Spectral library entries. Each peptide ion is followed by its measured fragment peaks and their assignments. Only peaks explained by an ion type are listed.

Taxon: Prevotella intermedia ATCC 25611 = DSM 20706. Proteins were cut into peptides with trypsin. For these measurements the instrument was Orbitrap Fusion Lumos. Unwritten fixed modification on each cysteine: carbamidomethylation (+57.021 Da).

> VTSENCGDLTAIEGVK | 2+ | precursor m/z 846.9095
{129.102, 70} y1-H2O, {147.113, 240} y1, {171.077, 81} internal-TS-H2O, {173.128, 268} a2, {183.113, 186} b2-H2O, {189.087, 171} internal-TS,
{199.071, 61} internal-SE-H2O, {201.123, 339} b2, {217.082, 167} internal-SE, {246.180, 79} y2, {270.145, 245} b3-H2O, {275.080, 79} internal-NC,
{300.118, 74} internal-TSE-H2O, {303.203, 311} y3, {318.129, 77} internal-TSE, {331.127, 69} internal-SEN, {414.234, 98} y4-H2O, {432.246, 391} y4,
{531.243, 147} b5, {545.332, 279} y5, {581.794, 107} y11^2, {616.368, 332} y6, {717.415, 584} y7, {830.500, 436} y8,
{945.525, 301} y9, {1002.548, 1000} y10, {1162.577, 597} y11, {1276.620, 558} y12, {1405.662, 141} y13, {1492.695, 210} y14
Posterior probability: 0.99

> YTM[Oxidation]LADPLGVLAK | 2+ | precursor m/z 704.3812
{129.102, 87} y1-H2O, {130.086, 43} y1-NH3, {136.075, 232} immonium Y, {147.112, 95} y1, {218.150, 142} y2, {233.132, 233} internal-M[Oxidation]L-CO,
{237.123, 196} a2, {247.107, 60} b2-H2O, {249.090, 166} internal-TM[Oxidation], {261.127, 118} internal-M[Oxidation]L, {265.118, 120} b2, {300.155, 34} internal-LAD,
{331.234, 275} y3, {332.164, 85} internal-M[Oxidation]LA, {362.174, 140} internal-TM[Oxidation]L, {367.234, 73} internal-PLGV, {383.193, 61} internal-DPLG, {394.143, 222} b3-H2O,
{412.153, 225} b3, {430.303, 53} y4, {447.191, 100} internal-M[Oxidation]LAD, {480.318, 98} internal-PLGVL, {487.324, 138} y5, {497.243, 44} a4,
{525.238, 64} b4, {532.276, 34} b5-CH4SO, {551.356, 69} internal-PLGVLA, {622.853, 36} y12^2, {695.380, 36} precursor-H2O^2, {695.879, 42} precursor-H2O^2 13C,
{697.461, 1000} y7, {711.300, 41} b6, {812.488, 381} y8, {883.525, 657} y9, {978.458, 35} b9, {996.609, 371} y10,
{1013.529, 33} b10-CH4SO, {1079.644, 113} y11-CH4SO, {1143.645, 129} y11
Posterior probability: 0.99